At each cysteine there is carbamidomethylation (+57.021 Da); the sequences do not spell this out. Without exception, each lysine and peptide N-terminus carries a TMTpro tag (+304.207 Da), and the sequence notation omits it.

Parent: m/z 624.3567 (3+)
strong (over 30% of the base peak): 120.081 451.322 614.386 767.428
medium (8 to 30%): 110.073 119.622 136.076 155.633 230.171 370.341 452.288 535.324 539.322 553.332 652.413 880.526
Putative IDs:
1. FSIDIETFYK (0.99)
Mods: only the fixed ones | Molecular formula: C77[13C]14H137N13[15N]4O24 | Precursor mass error: +5.8 ppm | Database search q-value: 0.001 | Organism: Mus musculus | Neutral mass: 1870.048 Da | Residues the ladder does not order: E6-F8
Marked peaks:
m/z 120.081: F immonium
m/z 136.076: Y immonium
m/z 451.322: y1
m/z 452.288: b1
m/z 539.322: b2
m/z 614.386: y2
m/z 652.413: b3
m/z 767.428: b4
m/z 880.526: b5

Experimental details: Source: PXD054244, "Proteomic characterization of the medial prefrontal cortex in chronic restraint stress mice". Organism: Mus musculus. Experimental condition: material: medial prefrontal cortex. The digest was prepared with trypsin. Which instrument? Orbitrap Fusion Lumos.